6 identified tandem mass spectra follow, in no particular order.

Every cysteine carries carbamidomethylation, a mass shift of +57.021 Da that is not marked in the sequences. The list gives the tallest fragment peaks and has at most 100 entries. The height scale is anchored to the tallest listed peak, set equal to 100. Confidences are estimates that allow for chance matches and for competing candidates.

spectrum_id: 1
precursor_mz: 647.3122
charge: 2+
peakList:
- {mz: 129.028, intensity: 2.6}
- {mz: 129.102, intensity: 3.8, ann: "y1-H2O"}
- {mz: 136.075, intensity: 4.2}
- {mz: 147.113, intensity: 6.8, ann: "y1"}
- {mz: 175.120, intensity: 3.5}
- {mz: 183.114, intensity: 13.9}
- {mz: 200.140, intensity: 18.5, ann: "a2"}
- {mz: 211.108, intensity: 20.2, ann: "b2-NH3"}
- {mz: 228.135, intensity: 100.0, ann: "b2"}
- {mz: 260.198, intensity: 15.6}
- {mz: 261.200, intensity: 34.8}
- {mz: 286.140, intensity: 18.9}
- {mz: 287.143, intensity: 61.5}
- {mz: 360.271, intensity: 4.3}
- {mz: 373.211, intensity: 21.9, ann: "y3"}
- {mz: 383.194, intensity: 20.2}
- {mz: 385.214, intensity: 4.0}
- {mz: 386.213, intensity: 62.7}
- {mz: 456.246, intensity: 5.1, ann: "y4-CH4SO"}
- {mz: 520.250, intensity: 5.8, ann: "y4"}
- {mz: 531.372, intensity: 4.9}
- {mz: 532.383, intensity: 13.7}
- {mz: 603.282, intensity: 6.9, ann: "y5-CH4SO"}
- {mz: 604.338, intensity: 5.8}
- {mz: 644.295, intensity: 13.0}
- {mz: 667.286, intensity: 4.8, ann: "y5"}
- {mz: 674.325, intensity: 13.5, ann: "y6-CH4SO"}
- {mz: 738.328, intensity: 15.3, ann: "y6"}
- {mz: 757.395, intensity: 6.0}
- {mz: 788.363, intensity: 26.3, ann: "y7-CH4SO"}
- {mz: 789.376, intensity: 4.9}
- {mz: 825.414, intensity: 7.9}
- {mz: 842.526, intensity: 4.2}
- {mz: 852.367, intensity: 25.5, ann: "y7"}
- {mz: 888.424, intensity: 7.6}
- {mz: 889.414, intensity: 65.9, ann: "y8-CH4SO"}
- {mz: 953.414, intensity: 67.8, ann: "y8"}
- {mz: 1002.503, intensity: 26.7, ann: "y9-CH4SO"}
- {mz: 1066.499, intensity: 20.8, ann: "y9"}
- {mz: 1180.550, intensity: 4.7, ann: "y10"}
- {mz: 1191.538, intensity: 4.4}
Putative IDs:
1) LNITNAM(ox)M(ox)PEK [99%]
PTMs: oxidation on M7 and oxidation on M8
Precursor error: -0.5 ppm
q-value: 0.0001
Order not shown by the fragments: P9-E10

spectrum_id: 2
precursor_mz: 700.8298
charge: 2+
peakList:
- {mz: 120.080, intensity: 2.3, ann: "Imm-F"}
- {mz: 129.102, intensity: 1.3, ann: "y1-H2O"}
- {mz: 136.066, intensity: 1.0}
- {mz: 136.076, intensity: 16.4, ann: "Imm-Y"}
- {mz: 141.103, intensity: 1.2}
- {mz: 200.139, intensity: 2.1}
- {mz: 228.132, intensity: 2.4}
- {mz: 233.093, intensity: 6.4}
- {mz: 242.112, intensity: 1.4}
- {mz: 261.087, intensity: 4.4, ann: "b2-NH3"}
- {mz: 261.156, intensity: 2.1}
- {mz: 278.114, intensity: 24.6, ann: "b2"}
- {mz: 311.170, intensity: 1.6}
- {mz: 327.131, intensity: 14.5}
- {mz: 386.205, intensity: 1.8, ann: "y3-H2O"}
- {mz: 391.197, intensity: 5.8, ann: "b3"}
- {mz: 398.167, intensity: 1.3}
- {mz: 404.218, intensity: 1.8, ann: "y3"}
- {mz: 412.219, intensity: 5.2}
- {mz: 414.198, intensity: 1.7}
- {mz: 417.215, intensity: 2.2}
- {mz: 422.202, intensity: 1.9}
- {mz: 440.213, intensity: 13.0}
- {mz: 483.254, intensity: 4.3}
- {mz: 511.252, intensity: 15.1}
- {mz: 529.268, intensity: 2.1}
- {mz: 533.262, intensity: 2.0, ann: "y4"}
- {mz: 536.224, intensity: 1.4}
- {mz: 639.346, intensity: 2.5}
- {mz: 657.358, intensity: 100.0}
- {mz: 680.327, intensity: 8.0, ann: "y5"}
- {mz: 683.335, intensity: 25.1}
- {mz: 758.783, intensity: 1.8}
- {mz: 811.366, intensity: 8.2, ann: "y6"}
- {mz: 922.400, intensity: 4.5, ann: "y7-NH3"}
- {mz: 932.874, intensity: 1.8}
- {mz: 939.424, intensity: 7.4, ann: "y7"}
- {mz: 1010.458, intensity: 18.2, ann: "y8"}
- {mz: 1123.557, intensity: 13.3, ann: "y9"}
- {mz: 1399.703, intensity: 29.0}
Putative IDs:
1) YNLAQMFEQEK [99%]
PTMs: none
Precursor error: +0.6 ppm
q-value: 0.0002
Order not shown by the fragments: Y1-N2, Q9-K11

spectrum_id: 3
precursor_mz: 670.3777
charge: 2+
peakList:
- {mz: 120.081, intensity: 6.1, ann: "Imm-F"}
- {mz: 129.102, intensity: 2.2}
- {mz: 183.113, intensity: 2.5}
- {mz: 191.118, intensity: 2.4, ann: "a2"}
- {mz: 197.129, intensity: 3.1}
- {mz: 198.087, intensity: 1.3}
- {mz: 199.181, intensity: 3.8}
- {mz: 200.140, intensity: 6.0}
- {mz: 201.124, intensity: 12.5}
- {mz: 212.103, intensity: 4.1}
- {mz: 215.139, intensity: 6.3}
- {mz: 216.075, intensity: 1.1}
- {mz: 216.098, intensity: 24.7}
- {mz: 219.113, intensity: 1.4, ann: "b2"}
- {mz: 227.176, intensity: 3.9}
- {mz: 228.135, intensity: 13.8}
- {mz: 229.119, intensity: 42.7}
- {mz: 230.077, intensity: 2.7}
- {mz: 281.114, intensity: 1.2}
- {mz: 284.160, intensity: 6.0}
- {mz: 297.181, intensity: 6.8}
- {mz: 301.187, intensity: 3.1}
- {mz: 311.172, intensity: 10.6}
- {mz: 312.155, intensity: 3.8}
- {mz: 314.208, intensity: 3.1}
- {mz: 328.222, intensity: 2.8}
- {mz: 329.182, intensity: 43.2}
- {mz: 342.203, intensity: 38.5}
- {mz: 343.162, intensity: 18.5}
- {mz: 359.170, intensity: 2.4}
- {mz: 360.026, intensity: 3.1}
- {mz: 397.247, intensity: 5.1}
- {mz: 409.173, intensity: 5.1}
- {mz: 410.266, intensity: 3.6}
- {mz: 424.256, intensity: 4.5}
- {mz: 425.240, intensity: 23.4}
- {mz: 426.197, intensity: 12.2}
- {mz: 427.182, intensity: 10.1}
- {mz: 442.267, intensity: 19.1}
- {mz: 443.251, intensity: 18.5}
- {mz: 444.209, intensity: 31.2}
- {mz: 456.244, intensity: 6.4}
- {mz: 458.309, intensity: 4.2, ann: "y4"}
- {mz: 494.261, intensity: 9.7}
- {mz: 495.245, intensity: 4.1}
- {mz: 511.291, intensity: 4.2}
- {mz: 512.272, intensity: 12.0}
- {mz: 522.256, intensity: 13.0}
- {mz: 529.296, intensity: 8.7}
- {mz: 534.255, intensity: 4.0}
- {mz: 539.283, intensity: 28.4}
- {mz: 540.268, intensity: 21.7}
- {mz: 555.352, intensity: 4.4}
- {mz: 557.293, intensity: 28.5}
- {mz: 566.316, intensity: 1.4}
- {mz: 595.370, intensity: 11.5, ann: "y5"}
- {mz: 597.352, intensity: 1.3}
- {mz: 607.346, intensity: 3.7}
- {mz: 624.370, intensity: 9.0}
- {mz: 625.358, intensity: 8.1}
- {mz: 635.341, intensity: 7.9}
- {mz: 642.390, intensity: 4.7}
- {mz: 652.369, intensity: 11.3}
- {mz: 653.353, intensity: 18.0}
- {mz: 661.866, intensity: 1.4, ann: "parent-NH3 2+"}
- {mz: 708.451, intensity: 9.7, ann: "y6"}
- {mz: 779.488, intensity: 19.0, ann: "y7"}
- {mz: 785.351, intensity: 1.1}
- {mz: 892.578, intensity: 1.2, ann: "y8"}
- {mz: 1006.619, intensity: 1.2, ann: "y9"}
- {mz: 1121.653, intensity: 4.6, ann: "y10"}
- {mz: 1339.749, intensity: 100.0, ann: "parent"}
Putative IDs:
1) FADNLALHGLLR [90%]
PTMs: none
Precursor error: +0.0 ppm
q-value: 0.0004
Order not shown by the fragments: F1-A2, G9-R12

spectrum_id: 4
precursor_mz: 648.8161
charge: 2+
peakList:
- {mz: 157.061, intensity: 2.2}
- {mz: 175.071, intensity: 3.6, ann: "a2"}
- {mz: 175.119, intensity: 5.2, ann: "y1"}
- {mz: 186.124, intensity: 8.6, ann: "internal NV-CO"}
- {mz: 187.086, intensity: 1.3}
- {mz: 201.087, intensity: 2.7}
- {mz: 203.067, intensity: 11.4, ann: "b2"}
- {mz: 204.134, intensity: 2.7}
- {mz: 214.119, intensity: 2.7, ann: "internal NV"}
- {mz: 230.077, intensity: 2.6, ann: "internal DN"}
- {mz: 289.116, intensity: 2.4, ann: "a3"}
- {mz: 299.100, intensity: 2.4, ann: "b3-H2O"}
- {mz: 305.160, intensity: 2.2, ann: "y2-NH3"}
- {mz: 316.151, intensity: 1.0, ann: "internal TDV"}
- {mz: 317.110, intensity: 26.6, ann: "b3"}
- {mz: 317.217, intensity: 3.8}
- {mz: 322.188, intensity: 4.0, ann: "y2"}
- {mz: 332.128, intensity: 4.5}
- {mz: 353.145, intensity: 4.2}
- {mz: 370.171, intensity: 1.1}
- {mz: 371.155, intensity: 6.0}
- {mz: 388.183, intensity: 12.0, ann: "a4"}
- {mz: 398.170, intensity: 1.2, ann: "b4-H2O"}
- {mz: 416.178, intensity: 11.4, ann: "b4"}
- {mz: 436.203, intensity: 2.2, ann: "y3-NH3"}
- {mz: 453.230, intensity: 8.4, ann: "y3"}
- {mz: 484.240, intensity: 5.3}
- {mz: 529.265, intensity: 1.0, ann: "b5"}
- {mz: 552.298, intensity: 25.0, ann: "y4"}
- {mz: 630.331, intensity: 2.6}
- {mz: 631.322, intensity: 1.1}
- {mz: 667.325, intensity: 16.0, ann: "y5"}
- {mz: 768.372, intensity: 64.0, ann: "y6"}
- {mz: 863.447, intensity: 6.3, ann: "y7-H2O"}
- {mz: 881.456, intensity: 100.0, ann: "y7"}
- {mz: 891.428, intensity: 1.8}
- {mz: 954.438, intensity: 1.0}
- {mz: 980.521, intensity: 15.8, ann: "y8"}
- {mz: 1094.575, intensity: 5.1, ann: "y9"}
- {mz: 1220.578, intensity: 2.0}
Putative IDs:
1) SDNVLTDVMFR [99%]
PTMs: none
Precursor error: -0.3 ppm
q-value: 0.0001
Order not shown by the fragments: S1-D2

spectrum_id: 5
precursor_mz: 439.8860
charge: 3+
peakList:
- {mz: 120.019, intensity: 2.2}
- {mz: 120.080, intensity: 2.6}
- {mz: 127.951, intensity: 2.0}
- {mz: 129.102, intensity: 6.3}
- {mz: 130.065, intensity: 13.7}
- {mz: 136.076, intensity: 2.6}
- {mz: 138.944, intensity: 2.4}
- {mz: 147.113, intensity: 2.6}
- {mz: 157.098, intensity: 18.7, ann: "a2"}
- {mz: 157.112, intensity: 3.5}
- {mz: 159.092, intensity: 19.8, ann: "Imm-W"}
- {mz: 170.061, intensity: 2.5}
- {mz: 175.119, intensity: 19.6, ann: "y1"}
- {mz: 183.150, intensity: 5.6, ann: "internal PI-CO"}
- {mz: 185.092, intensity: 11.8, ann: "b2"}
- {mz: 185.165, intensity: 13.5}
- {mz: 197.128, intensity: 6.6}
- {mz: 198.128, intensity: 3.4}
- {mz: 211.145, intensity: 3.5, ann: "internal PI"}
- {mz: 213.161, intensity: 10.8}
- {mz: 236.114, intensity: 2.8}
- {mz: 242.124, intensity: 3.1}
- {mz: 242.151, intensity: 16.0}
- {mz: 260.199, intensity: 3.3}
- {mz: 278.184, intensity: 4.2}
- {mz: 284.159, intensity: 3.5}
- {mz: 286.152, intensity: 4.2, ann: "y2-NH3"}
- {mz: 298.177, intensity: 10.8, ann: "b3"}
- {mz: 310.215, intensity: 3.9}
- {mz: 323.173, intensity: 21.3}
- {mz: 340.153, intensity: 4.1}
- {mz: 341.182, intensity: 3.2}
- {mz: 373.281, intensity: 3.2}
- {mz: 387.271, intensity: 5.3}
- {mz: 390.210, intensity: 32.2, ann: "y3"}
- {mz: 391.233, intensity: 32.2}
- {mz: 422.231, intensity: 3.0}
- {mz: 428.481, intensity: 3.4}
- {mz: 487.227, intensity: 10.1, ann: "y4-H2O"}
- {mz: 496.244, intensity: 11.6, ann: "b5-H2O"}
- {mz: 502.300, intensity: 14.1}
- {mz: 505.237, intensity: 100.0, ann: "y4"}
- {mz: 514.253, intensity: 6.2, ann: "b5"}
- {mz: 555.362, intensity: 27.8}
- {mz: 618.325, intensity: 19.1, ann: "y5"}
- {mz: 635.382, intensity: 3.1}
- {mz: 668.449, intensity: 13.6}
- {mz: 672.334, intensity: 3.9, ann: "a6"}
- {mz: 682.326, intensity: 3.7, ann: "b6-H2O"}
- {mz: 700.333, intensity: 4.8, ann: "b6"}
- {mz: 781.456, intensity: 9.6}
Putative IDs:
1) SPISEWLDSQR [99%]
PTMs: none
Precursor error: +0.1 ppm
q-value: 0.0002
Order not shown by the fragments: S1-P2, S4-E5, S9-Q10

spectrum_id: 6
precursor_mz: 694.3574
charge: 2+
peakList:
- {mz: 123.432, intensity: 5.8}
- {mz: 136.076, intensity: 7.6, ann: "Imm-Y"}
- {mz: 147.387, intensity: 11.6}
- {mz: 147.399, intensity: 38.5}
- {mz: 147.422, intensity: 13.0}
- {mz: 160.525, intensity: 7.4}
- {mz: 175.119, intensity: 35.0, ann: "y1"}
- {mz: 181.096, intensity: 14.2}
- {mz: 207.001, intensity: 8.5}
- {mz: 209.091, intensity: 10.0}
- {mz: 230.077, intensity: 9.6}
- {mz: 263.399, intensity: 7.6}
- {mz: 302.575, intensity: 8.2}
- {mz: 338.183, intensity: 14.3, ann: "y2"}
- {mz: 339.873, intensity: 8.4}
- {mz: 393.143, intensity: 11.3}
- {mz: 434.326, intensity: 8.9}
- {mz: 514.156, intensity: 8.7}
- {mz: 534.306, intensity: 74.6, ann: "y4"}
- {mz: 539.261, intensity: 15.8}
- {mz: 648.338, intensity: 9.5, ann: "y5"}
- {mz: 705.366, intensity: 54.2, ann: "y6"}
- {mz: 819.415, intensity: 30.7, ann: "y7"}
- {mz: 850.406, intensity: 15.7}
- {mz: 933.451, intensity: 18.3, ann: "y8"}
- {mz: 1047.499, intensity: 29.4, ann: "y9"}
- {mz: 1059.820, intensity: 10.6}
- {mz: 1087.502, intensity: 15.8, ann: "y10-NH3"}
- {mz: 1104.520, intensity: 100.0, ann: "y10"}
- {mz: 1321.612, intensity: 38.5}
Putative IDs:
1) IGIGNNNGNPVYR [99%]
PTMs: none
Precursor error: -0.1 ppm
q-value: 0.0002
Order not shown by the fragments: I1-I3, P10-V11

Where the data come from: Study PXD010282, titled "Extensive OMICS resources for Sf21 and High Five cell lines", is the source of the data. Organisms in this study: Spodoptera frugiperda and Trichoplusia ni. The sample was digested using trypsin. The software merged each recognised isotope cluster into one peak at charge 1.